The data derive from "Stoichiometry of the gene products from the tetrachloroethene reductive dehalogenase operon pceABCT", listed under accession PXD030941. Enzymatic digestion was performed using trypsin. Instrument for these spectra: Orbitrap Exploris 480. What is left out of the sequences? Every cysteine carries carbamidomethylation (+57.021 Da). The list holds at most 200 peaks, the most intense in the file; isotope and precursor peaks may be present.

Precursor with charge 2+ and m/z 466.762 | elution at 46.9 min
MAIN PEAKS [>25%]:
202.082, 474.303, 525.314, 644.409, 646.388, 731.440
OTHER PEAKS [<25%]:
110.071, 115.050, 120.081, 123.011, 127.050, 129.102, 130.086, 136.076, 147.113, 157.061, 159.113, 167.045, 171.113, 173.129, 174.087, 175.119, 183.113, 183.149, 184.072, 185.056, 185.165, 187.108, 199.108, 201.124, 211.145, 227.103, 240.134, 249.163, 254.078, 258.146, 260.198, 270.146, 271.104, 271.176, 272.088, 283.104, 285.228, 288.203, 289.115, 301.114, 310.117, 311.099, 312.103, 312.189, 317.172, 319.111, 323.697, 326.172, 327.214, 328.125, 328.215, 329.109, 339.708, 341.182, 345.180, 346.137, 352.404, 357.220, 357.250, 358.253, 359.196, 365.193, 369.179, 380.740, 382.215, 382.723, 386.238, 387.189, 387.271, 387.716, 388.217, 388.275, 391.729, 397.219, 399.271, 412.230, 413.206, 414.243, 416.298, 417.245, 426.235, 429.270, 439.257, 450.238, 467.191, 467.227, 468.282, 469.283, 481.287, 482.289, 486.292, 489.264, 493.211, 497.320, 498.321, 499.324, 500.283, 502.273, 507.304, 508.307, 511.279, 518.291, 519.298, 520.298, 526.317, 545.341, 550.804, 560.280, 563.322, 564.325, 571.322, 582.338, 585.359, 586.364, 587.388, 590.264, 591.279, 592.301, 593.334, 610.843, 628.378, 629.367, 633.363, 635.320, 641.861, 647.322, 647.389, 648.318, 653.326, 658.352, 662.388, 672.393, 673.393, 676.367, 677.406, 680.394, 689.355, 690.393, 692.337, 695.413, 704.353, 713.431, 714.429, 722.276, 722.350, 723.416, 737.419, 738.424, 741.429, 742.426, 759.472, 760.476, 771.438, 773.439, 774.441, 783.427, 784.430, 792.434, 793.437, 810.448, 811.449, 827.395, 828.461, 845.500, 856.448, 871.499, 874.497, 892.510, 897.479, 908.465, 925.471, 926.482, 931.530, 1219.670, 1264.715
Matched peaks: 731.440 y7, 474.303 y4, 644.409 y6, 202.082 b2, 587.388 y5, 175.119 y1, 329.109 b4-NH3, 185.056 b2-NH3, 288.203 y2, 387.271 y3, 713.431 y7-H2O, 171.113 internal GI, 201.124 internal IS, 174.087 a2, 271.176 y2-NH3, 187.108 internal SV, 159.113 internal SV-CO, 328.125 b4-H2O, 240.134 internal SGI-H2O, 183.113 internal IS-H2O, 258.146 internal SGI, 828.461 y8-NH3, 289.115 b3, 173.129 internal IS-CO, 272.088 b3-NH3, 184.072 b2-H2O, 414.243 y8-H2O(2+), 357.220 y7-H2O(2+), 271.104 b3-H2O, 346.137 b4, 714.429 y7-H2O M+1, 388.275 y3 M+1
Proposed sequence: SNSGISVIR
P(correct): 99%
Chemical formula: C38H69N13O14
Calculated mass: 931.5087 Da
Matched intensity: 39%
Backbone bonds with an ion: 7 of 8
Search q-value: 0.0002
Observed mass: 931.509 Da
Cleavage: one end was not made by the enzyme
Order taken from the database: S1-N2